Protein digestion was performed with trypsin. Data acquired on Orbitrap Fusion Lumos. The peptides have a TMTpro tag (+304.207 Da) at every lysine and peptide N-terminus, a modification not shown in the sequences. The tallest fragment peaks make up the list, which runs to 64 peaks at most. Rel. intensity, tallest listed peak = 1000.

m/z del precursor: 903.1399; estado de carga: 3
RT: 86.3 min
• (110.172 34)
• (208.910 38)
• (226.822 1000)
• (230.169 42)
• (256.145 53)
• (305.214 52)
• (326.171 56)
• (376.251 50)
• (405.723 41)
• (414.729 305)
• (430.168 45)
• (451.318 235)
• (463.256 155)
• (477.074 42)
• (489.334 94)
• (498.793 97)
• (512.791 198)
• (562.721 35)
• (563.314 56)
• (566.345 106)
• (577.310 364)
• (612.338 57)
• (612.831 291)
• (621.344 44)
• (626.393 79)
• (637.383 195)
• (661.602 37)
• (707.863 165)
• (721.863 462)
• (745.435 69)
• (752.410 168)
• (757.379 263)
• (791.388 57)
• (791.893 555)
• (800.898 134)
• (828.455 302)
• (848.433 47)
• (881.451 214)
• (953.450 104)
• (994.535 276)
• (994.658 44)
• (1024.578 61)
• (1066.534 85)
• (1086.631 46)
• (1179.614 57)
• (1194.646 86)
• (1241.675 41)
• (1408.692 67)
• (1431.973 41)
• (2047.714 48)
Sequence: ALHSDPVEAW[+31.9898]ASIIEDADK
Assignment confidence: probable, 90%
Formula: C107[13C]14H189N25[15N]4O40; Precursor mass error: -0.7 ppm; Share of listed intensity explained: 67%; Backbone bonds with an ion: 17 of 18
Peak annotations:
305.214 → intact tag
326.171 → internal-PVE
376.251 → b1+
405.723 → b5-H2O++
414.729 → b5++
451.318 → y1+
463.256 → b6++
489.334 → b2+
512.791 → b7++
566.345 → y2+
577.310 → b8++
612.831 → b9++
626.393 → b3+
637.383 → y3+
721.863 → b10++
752.410 → y4+
757.379 → b11++
791.893 → b12-H2O++
800.898 → b12++
828.455 → b5+
848.433 → b13-H2O++
881.451 → y5+
994.535 → y6+
1024.578 → b7+
1194.646 → y8+